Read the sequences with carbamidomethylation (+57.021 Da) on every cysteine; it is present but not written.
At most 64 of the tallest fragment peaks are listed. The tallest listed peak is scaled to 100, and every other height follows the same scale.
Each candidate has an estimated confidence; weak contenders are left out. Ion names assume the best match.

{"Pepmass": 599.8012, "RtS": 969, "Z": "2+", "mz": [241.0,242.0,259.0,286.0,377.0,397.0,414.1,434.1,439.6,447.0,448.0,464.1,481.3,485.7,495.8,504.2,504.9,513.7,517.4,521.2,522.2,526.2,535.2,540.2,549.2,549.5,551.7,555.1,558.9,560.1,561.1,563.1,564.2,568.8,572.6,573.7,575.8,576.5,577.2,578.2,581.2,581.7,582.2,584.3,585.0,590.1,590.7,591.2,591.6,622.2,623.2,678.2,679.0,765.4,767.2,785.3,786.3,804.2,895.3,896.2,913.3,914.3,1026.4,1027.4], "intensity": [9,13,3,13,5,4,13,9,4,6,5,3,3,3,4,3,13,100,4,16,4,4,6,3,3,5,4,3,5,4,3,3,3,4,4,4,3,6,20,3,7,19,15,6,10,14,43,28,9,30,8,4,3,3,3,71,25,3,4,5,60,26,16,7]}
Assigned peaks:
* 377.0 = y3 +TEK
* 434.1 = y4 +G
* 521.2 = y5 +S
* 622.2 = y6 +T
* 785.3 = y7 +Y
* 913.3 = y8 +Q
* 1026.4 = y9 +I
* 513.7 = y9^2
* 286.0 = b3 +TAI
* 414.1 = b4 +Q
* 577.2 = b5 +Y
* 678.2 = b6 +T
* 765.4 = b7 +S
* 259.0 = y2-17
* 504.2 = y5-17
* 767.2 = y7-18
* 504.9 = y9-18^2
* 590.7 = precursor-18^2
* 522.2 = y5 M+1
* 578.2 = b5 M+1
* 623.2 = y6 M+1
* 786.3 = y7 M+1
* 914.3 = y8 M+1
* 1027.4 = y9 M+1
Putative peptide: TAIQYTSGTEK (confidence 99%)
Mods: none; Calculated mass: 1197.5877 Da; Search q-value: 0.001; Protein: PRIT domain-containing protein (A0AAU7BBB6); Order taken from the database: T1-A2, T9-K11

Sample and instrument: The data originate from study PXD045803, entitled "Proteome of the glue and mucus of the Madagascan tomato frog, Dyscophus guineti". The biological material was derived from Dyscophus guineti. Recorded for this sample: time: adult. Proteins were proteolysed with trypsin. The data come from Q Exactive. Fragment masses are of low resolution, good to about 0.5 m/z.